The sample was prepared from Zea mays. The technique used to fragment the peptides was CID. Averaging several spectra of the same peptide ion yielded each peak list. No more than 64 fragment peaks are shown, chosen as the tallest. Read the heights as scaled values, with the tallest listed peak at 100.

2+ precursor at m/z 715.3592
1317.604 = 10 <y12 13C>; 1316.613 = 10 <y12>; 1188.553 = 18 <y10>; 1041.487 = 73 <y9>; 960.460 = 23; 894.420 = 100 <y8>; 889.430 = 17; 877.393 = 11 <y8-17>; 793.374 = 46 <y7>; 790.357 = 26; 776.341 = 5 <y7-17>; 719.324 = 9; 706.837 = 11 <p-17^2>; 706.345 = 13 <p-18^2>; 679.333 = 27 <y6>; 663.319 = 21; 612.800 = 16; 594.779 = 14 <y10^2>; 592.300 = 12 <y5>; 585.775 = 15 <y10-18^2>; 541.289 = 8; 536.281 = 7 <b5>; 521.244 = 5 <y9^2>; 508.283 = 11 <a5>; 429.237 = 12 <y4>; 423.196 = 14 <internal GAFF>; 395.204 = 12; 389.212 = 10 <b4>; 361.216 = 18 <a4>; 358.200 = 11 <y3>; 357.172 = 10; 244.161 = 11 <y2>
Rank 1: IGAFFTNSYANPK [99%]
Chemical formula: C67H96N16O19
Calculated monoisotopic mass: 1428.7038 Da
Matched intensity: 76%
Bonds covered: 10 of 12
Residues whose order the peaks leave open: G2-A3, P12-K13